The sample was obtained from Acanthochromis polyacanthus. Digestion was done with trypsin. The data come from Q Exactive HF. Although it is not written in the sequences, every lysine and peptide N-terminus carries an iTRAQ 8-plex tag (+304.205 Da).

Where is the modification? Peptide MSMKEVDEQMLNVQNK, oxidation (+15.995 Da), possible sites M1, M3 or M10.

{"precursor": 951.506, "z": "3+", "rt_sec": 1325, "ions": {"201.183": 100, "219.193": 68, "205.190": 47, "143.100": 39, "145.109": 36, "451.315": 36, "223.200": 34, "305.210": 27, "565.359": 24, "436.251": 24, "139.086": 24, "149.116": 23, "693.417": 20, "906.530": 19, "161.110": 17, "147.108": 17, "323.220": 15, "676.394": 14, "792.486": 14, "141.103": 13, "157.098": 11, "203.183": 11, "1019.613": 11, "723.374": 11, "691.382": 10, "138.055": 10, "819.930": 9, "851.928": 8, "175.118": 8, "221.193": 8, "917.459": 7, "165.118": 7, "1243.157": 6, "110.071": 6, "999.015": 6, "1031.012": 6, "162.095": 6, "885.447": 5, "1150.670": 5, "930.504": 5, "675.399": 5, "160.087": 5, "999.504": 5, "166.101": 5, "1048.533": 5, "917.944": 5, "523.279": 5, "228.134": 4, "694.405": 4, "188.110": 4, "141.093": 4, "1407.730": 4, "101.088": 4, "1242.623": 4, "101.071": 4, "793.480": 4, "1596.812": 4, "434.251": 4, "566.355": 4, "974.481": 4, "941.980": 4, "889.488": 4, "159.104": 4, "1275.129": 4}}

The modification resides on M3; written in full, MSM[Oxidation]KEVDEQMLNVQNK. The fragment evidence, b1 at 436.251 and b2 at 523.279, agrees with M3 but not with M1. M3 fits b7++ at 723.374, b9++ at 851.928 and y9 at 1407.730; the alternative, M10, fails to.

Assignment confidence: almost certain, 98%
Matched peaks: y1 (451.32), y2 (565.36), y3 (693.42), y4 (792.49), y5 (906.53), y6 (1019.61), y9 (1407.73), b1 (436.25), b2 (523.28), b7++ (723.37), b9++ (851.93), b10++ (917.46), b12++ (1031.01), y3-NH3 (676.39), y5-NH3 (889.49), imm. Q (101.07), whole tag (305.21)